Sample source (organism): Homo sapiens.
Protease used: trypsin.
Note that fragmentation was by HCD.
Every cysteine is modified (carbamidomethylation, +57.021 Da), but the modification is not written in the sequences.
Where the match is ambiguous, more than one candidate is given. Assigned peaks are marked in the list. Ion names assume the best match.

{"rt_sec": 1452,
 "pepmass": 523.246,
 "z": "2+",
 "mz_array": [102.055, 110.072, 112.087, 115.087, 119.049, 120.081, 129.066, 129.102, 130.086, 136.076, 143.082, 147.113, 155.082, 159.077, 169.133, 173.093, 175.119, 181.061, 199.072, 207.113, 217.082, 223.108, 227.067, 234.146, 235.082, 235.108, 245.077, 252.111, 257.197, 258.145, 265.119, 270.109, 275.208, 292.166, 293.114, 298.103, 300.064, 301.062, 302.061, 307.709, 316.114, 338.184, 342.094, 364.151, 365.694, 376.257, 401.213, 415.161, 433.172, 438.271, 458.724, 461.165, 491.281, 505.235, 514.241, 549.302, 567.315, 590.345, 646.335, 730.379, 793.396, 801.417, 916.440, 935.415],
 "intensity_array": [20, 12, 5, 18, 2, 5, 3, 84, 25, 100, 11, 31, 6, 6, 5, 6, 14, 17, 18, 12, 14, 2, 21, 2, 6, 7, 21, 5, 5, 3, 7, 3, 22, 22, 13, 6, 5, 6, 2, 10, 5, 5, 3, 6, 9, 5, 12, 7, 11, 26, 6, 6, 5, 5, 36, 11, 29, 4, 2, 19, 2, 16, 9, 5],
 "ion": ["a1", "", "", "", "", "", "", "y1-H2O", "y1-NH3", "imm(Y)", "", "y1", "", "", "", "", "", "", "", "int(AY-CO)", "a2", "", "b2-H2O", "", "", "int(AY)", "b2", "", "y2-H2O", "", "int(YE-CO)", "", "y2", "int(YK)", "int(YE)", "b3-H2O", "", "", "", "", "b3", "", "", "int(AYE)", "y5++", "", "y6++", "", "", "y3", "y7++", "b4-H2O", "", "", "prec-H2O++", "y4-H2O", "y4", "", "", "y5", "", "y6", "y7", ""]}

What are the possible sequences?
EDAYEYKK
Estimated confidence: 99%

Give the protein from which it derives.
U3 small nucleolar ribonucleoprotein protein MPP10 (MPHOSPH10, O00566), residues 449 to 456.

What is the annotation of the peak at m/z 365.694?
m/z 365.694 is identified as y5++, representing the last 5 residues (YEYKK), charge 2+.

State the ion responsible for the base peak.
Peak at m/z 136.076, assigned imm(Y): the immonium ion of tyrosine.

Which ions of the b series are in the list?
b2 and b3.